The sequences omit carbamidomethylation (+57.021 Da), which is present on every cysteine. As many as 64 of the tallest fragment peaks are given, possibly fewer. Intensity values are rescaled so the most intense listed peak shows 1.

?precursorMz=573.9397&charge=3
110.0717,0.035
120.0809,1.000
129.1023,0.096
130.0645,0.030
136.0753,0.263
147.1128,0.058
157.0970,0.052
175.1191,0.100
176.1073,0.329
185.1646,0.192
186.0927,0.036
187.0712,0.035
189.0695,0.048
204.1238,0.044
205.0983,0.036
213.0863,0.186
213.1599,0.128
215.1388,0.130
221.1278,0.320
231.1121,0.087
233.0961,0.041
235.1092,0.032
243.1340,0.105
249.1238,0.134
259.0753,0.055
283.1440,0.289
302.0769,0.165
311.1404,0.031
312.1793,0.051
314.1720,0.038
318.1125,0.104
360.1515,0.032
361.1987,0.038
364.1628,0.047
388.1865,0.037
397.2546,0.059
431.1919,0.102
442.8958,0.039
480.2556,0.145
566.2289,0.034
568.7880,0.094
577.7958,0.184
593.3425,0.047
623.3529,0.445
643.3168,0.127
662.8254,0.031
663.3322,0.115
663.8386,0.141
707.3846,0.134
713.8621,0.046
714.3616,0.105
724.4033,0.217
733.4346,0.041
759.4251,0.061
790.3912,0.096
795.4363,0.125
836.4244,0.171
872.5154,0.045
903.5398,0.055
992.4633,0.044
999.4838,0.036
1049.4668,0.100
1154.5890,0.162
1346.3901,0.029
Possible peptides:
1. FTMGEPDFATPEHIK - 99%
Modifications: none
Molecular formula: C78H114N18O24S
Calculated monoisotopic mass: 1718.7974 Da
Precursor mass error: -0.1 ppm
Intensity explained: 49%
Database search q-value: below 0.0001
From protein: Aminotransferase (BSQ49_02385, A0A3Q8CLB4)
Location: 36-50
Fragment annotation: imm H (110.07) | imm F (120.08) | y1-H2O (129.10) | y1 (147.11) | int. GE (187.07) | int. MG (189.07) | int. PD (213.09) | a2 (221.13) | b2-H2O (231.11) | int. TM (233.10) | b2 (249.12) | y5 2+ (312.18) | int. MGE (318.11) | int. PEH (364.16) | y3 (397.25) | int. PDFA (431.19) | b5 (566.23) | y10-H2O 2+ (568.79) | y10 2+ (577.80) | y5 (623.35) | y6 (724.40) | y7 (795.44) | y10 (1154.59)

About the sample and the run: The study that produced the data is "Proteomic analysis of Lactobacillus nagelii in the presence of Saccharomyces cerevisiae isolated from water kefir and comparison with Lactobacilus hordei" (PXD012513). Conditions of this sample: organism: Liquorilactobacillus hordei; strain: TMW 1.1822; material: whole culture cells; treatment: none (single culture); time: 10 hour; medium: water kefir medium. The proteins were cleaved with trypsin. Instrument and fragmentation method: Q Exactive HF, HCD.